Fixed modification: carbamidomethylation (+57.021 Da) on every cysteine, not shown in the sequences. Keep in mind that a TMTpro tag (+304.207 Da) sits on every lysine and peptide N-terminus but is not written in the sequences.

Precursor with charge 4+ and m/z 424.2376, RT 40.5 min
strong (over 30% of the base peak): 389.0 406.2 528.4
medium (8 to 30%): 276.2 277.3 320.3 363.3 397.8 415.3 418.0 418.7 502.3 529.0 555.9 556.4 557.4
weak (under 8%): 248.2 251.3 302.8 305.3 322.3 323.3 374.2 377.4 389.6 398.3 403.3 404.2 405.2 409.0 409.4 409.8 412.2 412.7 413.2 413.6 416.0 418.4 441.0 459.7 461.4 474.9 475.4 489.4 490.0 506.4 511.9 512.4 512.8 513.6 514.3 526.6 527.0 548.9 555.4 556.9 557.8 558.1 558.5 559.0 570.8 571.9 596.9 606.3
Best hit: RFGGPVHHQAQR
Confidence in the match: 90%
PTMs: only the fixed ones | Chemical formula: C68[13C]7H117N25[15N]2O18 | Theoretical neutral mass: 1692.9245 Da | Share of listed intensity explained: 32% | Backbone bonds with an ion: 5 of 11 | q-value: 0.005 | Protein match: ELAV-like protein 1 (ELAVL1, Q15717) | Location: 206-217
Peaks accounted for: y3 = 374.2, y4 = 502.3, y5^2+ = 320.3, y6^2+ = 389.0, b1 = 461.4, b7^2+ = 528.4

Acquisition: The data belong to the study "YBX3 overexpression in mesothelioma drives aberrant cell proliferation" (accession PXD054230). Sample from Homo sapiens. Digestion protease: trypsin. The measurements used Orbitrap Fusion Lumos as the mass spectrometer and CID for fragmentation. Expect fragment mass errors of up to 0.5 m/z.